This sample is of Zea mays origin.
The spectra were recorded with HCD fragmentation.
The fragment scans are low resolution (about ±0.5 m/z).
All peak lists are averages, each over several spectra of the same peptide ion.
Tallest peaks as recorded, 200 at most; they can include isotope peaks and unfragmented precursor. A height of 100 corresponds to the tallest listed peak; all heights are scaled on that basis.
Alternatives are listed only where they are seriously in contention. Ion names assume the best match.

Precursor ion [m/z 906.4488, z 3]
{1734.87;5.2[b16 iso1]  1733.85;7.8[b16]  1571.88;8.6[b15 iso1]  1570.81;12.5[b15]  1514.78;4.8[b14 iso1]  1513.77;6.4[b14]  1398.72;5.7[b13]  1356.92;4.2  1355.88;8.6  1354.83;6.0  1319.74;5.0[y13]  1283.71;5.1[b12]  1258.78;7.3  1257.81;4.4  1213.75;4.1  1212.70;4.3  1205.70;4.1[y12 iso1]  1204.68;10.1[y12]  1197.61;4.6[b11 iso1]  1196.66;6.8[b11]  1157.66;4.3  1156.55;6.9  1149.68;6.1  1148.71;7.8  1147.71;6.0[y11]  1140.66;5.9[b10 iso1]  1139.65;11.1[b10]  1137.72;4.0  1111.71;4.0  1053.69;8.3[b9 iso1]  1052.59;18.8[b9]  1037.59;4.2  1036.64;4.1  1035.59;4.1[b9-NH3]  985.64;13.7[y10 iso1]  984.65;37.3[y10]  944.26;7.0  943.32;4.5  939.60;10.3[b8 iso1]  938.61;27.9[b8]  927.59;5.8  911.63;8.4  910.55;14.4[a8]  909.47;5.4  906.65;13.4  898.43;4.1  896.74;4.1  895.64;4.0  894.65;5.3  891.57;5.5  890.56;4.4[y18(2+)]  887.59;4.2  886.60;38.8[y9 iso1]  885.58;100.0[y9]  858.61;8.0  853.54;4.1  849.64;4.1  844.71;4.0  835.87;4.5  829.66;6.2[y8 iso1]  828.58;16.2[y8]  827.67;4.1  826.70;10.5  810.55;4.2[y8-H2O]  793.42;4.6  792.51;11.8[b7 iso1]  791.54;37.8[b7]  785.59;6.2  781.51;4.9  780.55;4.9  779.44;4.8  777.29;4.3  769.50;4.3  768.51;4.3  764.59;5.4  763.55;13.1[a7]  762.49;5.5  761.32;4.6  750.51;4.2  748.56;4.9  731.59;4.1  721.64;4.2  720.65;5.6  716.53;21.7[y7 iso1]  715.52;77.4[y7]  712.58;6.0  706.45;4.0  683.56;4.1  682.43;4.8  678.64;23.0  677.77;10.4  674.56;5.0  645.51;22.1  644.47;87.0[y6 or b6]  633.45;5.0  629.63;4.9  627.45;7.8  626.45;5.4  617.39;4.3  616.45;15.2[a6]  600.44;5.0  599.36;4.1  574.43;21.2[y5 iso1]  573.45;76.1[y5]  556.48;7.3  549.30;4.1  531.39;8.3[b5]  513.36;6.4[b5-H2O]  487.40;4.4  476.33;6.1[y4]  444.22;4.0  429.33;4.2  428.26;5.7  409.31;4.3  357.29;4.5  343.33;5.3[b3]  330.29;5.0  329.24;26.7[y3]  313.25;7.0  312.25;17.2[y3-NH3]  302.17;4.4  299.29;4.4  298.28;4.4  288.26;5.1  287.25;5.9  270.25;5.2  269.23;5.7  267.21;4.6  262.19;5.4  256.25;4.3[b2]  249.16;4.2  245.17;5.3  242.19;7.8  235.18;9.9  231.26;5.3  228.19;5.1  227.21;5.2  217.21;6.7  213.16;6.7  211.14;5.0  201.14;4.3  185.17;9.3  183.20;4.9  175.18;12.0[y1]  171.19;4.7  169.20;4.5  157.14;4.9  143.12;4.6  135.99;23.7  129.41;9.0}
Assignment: RVSSTIFFNSGSDDGYVGIAAPFPGR
Reliability: high
Also possible: n/a
PTMs: none | Cleavages seen: 20 of 25